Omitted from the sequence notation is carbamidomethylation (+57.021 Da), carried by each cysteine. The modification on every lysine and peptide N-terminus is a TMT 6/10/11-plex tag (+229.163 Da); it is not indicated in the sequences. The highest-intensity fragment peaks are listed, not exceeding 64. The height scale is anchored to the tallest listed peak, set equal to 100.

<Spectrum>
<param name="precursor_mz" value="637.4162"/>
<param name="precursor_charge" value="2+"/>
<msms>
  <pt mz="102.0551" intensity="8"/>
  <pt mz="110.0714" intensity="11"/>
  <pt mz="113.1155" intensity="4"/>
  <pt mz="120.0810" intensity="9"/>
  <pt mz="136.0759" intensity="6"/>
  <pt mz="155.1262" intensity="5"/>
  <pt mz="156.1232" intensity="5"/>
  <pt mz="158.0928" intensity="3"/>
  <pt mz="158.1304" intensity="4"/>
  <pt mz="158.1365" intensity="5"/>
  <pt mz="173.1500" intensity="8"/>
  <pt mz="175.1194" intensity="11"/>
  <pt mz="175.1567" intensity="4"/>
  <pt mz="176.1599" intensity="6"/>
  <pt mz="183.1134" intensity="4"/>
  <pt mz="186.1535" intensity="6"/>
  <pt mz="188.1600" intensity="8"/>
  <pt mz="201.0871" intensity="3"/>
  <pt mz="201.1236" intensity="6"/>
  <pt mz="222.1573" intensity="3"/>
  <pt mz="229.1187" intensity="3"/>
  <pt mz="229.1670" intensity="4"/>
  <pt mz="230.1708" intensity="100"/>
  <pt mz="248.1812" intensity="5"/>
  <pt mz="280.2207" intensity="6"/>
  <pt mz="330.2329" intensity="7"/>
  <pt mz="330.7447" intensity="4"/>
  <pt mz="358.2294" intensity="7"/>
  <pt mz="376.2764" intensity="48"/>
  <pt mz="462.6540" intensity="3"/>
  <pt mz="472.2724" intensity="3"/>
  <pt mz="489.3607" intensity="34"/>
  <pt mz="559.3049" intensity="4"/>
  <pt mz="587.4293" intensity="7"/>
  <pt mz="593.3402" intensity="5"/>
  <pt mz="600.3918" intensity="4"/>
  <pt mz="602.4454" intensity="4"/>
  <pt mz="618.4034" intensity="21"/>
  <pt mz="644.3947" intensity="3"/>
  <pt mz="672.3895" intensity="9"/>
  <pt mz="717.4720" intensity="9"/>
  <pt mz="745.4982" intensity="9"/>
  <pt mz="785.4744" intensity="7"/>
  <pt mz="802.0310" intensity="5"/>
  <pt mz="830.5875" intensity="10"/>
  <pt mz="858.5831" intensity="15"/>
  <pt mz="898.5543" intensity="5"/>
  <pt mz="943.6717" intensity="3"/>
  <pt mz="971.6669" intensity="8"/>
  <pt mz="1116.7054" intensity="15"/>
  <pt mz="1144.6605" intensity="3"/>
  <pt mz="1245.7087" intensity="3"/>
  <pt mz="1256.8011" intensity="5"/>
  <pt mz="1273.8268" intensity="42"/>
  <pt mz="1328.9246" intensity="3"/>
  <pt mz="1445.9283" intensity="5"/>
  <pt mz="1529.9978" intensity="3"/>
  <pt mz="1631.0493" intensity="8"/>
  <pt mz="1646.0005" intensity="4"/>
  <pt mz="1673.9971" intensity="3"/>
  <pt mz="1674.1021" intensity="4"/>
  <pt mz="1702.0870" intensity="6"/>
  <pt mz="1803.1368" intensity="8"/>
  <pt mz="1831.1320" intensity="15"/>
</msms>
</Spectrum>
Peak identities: y1 376.2764 | y2 489.3607 | y3 602.4454 | b1 358.2294 | b2 472.2724 | b3 559.3049 | b4 672.3895 | b5 785.4744 | b6 898.5543 | a1 330.2329 | a4 644.3947 | p 1273.8268 | intact tag 230.1708
Peptide: QNSILIK
Est. probability: 75%
Also possible: QNSLILK, 25%

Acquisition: Material from Homo sapiens was analysed. Sample details: strain: iPSC line with NKX2-1 GFP and SFTPC tdTomato reporters; material: iPSC-derived alveolar epithelial type 2 cells; genotype: doxycycline-inducible KRAS G12D in AAVS1; extract: whole proteome; tmt mix: doxycycline vs vehicle. Enzyme: trypsin. Spectra were acquired on Q Exactive HF-X. Charge deconvolution was applied to those fragments whose charge was readable.